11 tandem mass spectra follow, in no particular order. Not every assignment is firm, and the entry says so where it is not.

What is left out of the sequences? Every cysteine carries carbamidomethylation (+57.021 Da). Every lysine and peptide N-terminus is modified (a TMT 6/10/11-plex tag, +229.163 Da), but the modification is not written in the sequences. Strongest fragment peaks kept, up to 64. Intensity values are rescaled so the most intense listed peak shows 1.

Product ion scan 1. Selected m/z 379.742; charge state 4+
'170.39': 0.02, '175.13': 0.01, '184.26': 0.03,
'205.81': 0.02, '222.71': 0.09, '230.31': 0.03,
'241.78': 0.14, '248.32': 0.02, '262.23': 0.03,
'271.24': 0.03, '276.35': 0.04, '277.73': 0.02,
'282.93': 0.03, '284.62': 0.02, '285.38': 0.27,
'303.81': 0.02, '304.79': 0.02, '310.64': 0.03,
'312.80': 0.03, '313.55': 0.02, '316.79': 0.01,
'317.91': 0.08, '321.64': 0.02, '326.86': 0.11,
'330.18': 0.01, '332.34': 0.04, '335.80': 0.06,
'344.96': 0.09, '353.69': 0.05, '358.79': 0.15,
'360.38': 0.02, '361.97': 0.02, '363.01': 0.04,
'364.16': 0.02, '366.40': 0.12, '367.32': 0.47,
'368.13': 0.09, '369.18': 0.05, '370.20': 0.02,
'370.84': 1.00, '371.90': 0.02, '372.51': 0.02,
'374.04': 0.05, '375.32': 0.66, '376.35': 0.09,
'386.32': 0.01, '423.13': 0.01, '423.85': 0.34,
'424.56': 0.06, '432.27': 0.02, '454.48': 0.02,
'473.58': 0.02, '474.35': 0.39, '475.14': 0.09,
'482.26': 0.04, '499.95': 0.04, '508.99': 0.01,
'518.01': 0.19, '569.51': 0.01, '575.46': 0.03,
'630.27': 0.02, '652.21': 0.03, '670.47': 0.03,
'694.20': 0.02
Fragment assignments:
423.85,y(3)^2
474.35,y(4)^2
518.01,y(5)^2
575.46,y(6)^2
367.32,b(1)
482.26,b(2)
241.78,b(2)^2
285.38,b(3)^2
670.47,b(4)
335.80,b(4)^2
326.86,b(4)-18^2
375.32,parent-18^4
368.13,b(1) 13C
Leading candidate: HDSTLKK
Probability: 98%
Close rivals: none in contention

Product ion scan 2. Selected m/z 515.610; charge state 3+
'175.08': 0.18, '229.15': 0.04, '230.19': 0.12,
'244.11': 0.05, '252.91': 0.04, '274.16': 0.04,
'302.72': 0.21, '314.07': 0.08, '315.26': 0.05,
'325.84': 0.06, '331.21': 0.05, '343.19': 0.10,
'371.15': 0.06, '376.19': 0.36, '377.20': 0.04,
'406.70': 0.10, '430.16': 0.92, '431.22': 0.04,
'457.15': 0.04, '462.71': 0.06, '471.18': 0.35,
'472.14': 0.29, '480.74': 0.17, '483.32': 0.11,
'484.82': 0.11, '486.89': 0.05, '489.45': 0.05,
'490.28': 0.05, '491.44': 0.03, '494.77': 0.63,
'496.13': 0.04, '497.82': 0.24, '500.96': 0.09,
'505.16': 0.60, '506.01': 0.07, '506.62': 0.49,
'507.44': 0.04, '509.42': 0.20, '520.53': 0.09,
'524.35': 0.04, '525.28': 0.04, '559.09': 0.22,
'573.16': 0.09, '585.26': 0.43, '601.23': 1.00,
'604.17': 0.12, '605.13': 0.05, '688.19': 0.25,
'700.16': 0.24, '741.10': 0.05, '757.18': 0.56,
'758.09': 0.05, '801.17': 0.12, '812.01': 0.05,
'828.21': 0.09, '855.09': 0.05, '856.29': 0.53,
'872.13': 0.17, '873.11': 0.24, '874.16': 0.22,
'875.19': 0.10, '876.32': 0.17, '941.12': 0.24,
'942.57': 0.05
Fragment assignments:
376.19,y(1)
489.45,y(2)
371.15,y(4)^2
828.21,y(5)
471.18,y(6)^2
601.23,y(8)^2
505.16,b(2)
604.17,b(3)
302.72,b(3)^2
585.26,b(8)^2
942.57,y(7)-98
483.32,parent-98^3
377.20,y(1) 13C
506.01,b(2) 13C
605.13,b(3) 13C
Leading candidate: DCVLSAT(+79.97)IK
Probability: 65%
Close rivals: DCVLS(+79.97)ATIK [35%]

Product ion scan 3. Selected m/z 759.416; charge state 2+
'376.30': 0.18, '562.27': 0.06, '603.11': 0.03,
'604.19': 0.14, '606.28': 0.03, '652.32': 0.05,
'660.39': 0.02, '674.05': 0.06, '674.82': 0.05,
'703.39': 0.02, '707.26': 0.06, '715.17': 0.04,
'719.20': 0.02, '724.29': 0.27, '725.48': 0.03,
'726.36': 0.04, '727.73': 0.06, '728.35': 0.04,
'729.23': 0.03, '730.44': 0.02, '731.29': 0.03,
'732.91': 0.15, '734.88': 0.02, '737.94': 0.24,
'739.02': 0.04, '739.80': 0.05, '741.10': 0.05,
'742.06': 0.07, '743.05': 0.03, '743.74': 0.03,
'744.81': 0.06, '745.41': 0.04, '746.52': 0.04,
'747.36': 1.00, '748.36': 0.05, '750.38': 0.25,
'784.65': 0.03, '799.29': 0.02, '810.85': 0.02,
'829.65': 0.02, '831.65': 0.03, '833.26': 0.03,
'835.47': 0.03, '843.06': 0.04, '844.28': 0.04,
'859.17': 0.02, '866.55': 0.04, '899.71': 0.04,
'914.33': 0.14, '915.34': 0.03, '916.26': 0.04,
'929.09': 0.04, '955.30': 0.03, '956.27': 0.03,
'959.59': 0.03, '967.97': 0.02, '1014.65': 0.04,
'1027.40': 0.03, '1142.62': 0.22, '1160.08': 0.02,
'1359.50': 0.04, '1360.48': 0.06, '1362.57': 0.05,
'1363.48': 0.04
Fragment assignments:
376.30,y(1)
604.19,y(3)
866.55,y(5)
652.32,b(4)
799.29,b(5)
914.33,b(6)
1027.40,b(7)
1142.62,b(8)
750.38,parent-18^2
915.34,b(6) 13C
Leading candidate: GTYTFDIDK
Probability: 99%
Close rivals: none in contention

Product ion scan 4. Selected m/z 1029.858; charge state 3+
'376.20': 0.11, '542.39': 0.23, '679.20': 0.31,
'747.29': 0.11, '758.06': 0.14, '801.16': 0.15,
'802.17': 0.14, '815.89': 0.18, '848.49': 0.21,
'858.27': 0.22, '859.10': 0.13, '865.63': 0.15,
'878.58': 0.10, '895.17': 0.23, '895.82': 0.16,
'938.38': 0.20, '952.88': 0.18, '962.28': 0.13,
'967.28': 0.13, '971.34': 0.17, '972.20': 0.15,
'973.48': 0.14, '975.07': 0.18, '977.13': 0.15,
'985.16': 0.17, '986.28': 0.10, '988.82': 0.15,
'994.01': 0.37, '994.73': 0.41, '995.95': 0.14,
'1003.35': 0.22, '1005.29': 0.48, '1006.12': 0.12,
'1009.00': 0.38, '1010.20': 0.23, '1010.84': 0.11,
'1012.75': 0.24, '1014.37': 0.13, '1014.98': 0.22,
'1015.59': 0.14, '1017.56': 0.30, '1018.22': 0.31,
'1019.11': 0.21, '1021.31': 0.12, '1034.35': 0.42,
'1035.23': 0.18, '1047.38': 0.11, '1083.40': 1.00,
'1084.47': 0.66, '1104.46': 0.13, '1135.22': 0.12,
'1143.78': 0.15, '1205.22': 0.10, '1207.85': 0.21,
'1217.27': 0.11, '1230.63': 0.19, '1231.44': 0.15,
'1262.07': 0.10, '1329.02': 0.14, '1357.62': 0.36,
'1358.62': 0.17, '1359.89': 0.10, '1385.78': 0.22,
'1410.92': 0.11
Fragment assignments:
801.16,y(8)
858.27,y(9)
1083.40,y(11)
542.39,y(11)^2
758.06,y(16)^2
865.63,y(18)^2
747.29,b(4)
1034.35,b(7)
1357.62,b(10)
938.38,b(16)^2
1003.35,b(17)^2
1329.02,b(24)^2
994.01,b(17)-18^2
859.10,y(9) 13C
1035.23,b(7) 13C
1084.47,y(11) 13C
1358.62,b(10) 13C
Leading candidate: CFPLTSVPLISEGSGTEPQGPSGQLSGR
Probability: 90%
Close rivals: none in contention

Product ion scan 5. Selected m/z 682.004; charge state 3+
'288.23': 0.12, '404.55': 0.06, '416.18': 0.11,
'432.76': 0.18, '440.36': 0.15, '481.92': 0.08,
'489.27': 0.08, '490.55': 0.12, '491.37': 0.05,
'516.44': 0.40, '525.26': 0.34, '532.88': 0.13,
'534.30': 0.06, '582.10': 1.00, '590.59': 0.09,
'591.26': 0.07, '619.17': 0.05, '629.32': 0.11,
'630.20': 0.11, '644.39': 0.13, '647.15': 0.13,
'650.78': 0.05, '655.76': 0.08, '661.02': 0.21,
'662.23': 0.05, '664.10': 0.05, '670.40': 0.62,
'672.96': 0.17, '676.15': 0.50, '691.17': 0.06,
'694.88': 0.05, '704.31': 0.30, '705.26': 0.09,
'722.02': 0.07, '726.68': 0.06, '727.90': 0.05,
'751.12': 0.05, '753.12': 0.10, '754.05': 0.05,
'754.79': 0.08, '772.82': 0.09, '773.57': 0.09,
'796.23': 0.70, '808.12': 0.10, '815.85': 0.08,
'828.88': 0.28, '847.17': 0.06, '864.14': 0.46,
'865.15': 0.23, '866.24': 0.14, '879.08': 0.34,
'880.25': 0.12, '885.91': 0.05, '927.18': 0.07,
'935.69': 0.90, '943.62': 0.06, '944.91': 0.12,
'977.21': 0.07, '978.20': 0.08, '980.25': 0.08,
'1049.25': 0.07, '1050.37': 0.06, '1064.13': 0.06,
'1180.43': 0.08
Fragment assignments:
288.23,y(2)
416.18,y(3)
704.31,y(5)
864.14,y(6)
432.76,y(6)^2
977.21,y(7)
489.27,y(7)^2
532.88,y(8)^2
828.88,y(13)^2
808.12,b(5)
440.36,b(6)^2
980.25,b(7)
490.55,b(7)^2
534.30,b(8)^2
1180.43,b(9)
590.59,b(9)^2
670.40,b(10)^2
879.08,b(13)^2
935.69,b(14)^2
847.17,y(6)-17
481.92,b(7)-18^2
525.26,b(8)-18^2
676.15,parent-18^3
705.26,y(5) 13C
865.15,y(6) 13C
Leading candidate: TGCFIATSICCQQLR
Probability: 99%
Close rivals: none in contention

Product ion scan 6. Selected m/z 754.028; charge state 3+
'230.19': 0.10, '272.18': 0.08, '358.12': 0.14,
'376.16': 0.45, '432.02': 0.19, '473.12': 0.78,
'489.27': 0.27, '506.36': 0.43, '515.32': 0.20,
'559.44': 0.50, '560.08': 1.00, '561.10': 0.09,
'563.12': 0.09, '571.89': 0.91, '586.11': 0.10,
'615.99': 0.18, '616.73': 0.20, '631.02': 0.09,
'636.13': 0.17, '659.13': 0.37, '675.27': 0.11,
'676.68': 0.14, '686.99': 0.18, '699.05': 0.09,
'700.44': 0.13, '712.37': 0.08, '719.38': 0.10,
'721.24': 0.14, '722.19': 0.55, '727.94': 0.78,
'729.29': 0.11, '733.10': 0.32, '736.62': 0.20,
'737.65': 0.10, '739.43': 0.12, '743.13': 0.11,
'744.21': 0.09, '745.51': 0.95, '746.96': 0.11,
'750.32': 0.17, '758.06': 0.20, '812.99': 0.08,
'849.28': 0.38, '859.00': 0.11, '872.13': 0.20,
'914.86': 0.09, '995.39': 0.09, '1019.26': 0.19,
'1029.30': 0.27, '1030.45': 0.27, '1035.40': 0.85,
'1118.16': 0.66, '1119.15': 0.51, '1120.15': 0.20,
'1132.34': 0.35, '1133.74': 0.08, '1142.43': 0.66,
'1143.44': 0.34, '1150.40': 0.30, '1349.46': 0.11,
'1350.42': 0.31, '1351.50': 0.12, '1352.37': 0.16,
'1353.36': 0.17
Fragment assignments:
272.18,y(2)
432.02,y(3)
746.96,y(5)
1118.16,y(8)
560.08,y(8)^2
616.73,y(9)^2
586.11,b(4)
699.05,b(5)
1029.30,b(8)
515.32,b(8)^2
1142.43,b(9)
571.89,b(9)^2
1353.36,b(11)
914.86,b(14)^2
506.36,b(8)-18^2
1119.15,y(8) 13C
1143.44,b(9) 13C
Leading candidate: AEGVINSEIPNCWECPR
Probability: 90%
Close rivals: none in contention

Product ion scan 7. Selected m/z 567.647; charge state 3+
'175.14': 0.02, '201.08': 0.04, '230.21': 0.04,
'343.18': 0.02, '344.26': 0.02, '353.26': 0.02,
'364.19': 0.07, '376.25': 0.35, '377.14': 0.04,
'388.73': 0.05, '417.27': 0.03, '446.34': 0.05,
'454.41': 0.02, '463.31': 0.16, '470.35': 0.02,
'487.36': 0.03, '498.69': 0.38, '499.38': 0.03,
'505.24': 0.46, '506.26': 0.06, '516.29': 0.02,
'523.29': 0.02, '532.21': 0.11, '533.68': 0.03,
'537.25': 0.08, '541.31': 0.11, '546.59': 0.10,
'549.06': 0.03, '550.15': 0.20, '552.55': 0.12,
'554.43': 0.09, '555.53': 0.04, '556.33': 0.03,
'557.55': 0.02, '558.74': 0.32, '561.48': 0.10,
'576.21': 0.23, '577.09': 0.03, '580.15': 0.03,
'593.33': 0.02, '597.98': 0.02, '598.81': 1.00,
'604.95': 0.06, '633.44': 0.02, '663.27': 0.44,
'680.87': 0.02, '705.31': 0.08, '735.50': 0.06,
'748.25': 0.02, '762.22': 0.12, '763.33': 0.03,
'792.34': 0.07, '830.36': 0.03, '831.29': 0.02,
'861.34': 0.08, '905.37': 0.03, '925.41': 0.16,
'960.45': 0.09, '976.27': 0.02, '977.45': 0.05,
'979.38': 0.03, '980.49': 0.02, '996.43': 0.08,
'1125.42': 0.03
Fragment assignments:
376.25,y(1)
505.24,y(2)
576.21,y(3)
705.31,y(4)
353.26,y(4)^2
388.73,y(5)^2
470.35,y(6)^2
762.22,b(5)
925.41,b(6)
463.31,b(6)^2
996.43,b(7)
498.69,b(7)^2
598.81,b(9)^2
663.27,b(10)^2
541.31,b(3)-17
979.38,b(7)-17
554.43,b(8)-18^2
561.48,parent-18^3
377.14,y(1) 13C
506.26,y(2) 13C
577.09,y(3) 13C
763.33,b(5) 13C
980.49,b(7)-17 13C
Leading candidate: TLNGFYAEAEK
Probability: 99%
Close rivals: none in contention

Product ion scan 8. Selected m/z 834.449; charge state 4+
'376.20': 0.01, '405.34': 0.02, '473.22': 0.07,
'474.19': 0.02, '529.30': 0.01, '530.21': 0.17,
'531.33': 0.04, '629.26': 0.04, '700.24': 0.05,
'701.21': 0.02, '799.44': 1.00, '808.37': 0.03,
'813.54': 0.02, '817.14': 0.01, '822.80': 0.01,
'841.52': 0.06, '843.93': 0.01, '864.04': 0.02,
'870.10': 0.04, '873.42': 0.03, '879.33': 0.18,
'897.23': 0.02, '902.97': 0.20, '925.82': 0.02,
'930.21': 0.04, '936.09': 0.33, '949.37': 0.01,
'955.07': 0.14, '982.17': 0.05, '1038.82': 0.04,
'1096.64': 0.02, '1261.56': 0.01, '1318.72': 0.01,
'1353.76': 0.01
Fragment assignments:
473.22,y(2)
530.21,y(3)
629.26,y(4)
700.24,y(5)
982.17,b(15)^2
1038.82,b(16)^2
474.19,y(2) 13C
531.33,y(3) 13C
701.21,y(5) 13C
Leading candidate: TPPQRPPPQGCLQYILDCNGIAVGPK
Probability: 90%
Close rivals: none in contention

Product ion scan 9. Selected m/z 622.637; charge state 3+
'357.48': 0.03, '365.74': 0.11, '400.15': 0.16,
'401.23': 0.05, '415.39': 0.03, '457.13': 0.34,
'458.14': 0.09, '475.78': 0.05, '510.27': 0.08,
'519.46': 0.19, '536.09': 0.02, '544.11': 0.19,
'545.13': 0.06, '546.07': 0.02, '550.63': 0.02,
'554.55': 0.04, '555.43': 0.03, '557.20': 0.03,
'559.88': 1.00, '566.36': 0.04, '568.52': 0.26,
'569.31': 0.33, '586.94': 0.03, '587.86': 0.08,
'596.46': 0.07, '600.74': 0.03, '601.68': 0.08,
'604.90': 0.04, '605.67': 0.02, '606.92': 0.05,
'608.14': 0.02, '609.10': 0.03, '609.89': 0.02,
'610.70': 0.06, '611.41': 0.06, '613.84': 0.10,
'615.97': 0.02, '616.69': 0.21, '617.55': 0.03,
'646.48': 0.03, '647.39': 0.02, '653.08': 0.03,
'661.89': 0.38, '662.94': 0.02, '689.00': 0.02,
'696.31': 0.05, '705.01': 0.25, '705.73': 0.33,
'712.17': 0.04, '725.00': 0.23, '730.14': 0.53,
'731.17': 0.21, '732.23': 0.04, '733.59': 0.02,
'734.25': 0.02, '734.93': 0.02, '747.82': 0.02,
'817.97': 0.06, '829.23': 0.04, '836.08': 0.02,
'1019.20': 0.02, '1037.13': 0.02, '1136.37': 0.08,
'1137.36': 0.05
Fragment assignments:
400.15,y(4)
457.13,y(5)
544.11,y(6)
730.14,y(7)
365.74,y(7)^2
829.23,y(8)
519.46,b(7)^2
1136.37,b(8)
568.52,b(8)^2
661.89,b(9)^2
705.73,b(10)^2
712.17,y(7)-18
510.27,b(7)-18^2
559.88,b(8)-18^2
616.69,parent-18^3
401.23,y(4) 13C
458.14,y(5) 13C
545.13,y(6) 13C
731.17,y(7) 13C
1137.36,b(8) 13C
Leading candidate: SEDFQNSVWSGPAGR
Probability: 99%
Close rivals: none in contention

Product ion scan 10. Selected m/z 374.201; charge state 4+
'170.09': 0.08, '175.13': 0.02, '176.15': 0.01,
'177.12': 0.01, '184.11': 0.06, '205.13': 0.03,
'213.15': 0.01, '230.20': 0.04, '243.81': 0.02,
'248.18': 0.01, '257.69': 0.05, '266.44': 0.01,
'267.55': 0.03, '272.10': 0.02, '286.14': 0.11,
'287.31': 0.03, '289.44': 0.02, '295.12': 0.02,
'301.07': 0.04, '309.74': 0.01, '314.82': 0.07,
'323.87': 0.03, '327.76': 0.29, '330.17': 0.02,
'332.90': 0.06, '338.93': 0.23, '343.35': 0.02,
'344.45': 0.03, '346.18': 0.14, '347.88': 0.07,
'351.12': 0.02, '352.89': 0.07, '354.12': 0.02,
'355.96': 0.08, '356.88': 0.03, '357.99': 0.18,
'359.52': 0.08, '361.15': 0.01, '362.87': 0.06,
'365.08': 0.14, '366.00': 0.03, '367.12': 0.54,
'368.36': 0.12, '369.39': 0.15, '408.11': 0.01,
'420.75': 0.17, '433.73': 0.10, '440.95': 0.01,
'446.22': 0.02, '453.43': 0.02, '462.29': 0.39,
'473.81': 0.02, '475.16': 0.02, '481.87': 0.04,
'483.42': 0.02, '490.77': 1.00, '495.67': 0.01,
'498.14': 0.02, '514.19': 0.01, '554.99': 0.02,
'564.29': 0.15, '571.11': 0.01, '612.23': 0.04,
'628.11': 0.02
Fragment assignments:
175.13,y(1)
369.39,y(3)
498.14,y(4)
433.73,y(7)^2
462.29,y(8)^2
490.77,y(9)^2
564.29,y(10)^2
367.12,b(1)
286.14,b(3)^2
420.75,b(6)^2
327.76,y(5)^2 or y(9)^3
Leading candidate: HFGGPDREPPR
Probability: 99%
Close rivals: none in contention

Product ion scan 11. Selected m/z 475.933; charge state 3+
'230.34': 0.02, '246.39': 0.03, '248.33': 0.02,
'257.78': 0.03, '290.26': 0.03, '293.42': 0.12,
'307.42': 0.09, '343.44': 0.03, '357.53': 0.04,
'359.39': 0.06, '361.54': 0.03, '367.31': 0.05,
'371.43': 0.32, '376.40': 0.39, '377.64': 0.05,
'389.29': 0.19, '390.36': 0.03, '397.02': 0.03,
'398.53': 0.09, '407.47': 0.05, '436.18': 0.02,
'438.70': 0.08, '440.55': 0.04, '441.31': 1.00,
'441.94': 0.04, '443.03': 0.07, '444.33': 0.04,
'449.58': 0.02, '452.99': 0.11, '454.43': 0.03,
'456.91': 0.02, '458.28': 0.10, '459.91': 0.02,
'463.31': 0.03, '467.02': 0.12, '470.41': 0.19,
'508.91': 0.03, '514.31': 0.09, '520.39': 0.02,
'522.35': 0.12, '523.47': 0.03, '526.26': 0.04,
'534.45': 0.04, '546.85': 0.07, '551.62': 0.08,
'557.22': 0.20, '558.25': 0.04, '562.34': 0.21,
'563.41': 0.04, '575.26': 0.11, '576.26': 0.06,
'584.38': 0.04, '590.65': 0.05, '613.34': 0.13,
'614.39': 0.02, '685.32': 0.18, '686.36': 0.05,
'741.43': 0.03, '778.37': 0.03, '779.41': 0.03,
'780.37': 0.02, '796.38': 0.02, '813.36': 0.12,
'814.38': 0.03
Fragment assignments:
522.35,y(4)
685.32,y(5)
813.36,y(6)
367.31,b(1)
514.31,b(2)
613.34,b(3)
307.42,b(3)^2
741.43,b(4)
371.43,b(4)^2
452.99,b(5)^2
523.47,y(4) 13C
614.39,b(3) 13C
686.36,y(5) 13C
814.38,y(6) 13C
Leading candidate: HFVQYYLAR
Probability: 99%
Close rivals: none in contention

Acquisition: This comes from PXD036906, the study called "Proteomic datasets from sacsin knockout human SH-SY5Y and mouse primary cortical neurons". Sample organism: Mus musculus. The digestion used trypsin. Note that fragmentation was by CID. Low-resolution MS/MS; allow 0.5 m/z on fragment masses.